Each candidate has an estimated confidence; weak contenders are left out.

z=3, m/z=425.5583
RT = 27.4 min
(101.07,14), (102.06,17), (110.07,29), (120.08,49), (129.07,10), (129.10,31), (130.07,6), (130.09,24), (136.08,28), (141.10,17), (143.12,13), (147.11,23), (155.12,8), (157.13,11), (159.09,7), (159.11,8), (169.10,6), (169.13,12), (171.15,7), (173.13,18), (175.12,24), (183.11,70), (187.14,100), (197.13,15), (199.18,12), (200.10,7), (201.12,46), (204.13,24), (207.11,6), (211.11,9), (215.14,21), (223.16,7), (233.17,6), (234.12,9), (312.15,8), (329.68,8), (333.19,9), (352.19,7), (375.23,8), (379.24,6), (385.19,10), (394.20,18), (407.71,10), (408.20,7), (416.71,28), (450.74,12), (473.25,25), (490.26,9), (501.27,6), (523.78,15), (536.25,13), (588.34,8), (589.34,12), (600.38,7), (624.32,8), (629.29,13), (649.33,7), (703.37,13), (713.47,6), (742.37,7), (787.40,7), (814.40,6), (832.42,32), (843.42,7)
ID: EVTLEDRLD(cam)K
Conf.: tentative, 60%
Also possible: EVTLED(cam)RLDK [speculative, 10%]
Neutral mass: 1273.653 Da
Annotated peaks (top candidate):
(101.07,14) ?, (102.06,17) a(1), (110.07,29) ?, (120.08,49) ?, (129.07,10) ?, (129.10,31) y(1)-18, (130.07,6) ?, (130.09,24) y(1)-17, (136.08,28) ?, (141.10,17) ?, (143.12,13) ?, (147.11,23) y(1), (155.12,8) ?, (157.13,11) ?, (159.09,7) ?, (159.11,8) ?, (169.10,6) ?, (169.13,12) ?, (171.15,7) ?, (173.13,18) ?, (175.12,24) ?, (183.11,70) ?, (187.14,100) ?, (197.13,15) ?, (199.18,12) ?, (200.10,7) ?, (201.12,46) a(2), (204.13,24) ?, (207.11,6) ?, (211.11,9) b(2)-18, (215.14,21) ?, (223.16,7) ?, (233.17,6) ?, (234.12,9) ?, (312.15,8) b(3)-18, (329.68,8) ?, (333.19,9) ?, (352.19,7) y(5)^2, (375.23,8) ?, (379.24,6) ?, (385.19,10) ?, (394.20,18) ?, (407.71,10) y(6)-18^2, (408.20,7) y(6)-17^2, (416.71,28) y(6)^2, (450.74,12) ?, (473.25,25) y(7)^2, (490.26,9) ?, (501.27,6) ?, (523.78,15) y(8)^2, (536.25,13) ?, (588.34,8) y(4), (589.34,12) ?, (600.38,7) ?, (624.32,8) ?, (629.29,13) ?, (649.33,7) ?, (703.37,13) y(5), (713.47,6) ?, (742.37,7) ?, (787.40,7) ?, (814.40,6) y(6)-18, (832.42,32) y(6), (843.42,7) b(7)

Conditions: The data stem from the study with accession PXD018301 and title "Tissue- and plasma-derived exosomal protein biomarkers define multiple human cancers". Species in the dataset: Homo sapiens and Mus musculus. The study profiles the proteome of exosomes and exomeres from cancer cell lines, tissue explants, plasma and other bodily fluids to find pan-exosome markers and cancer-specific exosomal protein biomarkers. Sample conditions: strain: 4T1 (breast cancer cell line); material: exosomes from cell culture supernatant; extract: sequential ultracentrifugation, tryptic digest. Protease: trypsin. The fragmentation method was HCD.